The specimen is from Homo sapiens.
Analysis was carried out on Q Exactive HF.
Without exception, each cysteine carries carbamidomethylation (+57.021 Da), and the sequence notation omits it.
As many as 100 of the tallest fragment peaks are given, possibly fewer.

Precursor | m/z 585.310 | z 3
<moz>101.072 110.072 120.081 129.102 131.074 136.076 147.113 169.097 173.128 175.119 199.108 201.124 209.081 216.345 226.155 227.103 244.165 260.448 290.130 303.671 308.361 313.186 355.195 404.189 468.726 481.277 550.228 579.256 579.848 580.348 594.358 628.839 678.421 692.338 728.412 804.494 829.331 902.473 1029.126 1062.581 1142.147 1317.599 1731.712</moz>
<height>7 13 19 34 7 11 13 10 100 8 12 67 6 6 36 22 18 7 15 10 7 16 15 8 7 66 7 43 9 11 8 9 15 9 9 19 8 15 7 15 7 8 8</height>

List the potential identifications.
SLAPEPKEPLIPAS[+79.9663]PK
Posterior probability: 0.99

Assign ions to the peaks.
129.102 → y1-H2O
147.113 → y1
169.097 → internal-AP
173.128 → a2
199.108 → internal-PE-CO
201.124 → b2
226.155 → y2-H2O
227.103 → internal-PE
244.165 → y2
290.130 → y5²⁺
313.186 → y3-H3PO4
355.195 → internal-EPK
481.277 → y5-H3PO4
579.256 → y5
579.848 → y11-H3PO4²⁺
580.348 → y11-H3PO4²⁺ isotope
594.358 → y6-H3PO4
628.839 → y11²⁺
678.421 → internal-PKEPLI
692.338 → y6
728.412 → y14-H3PO4²⁺
804.494 → y8-H3PO4
902.473 → y8
1062.581 → b10

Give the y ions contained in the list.
y1, y2, y5, y6, y8 and y11.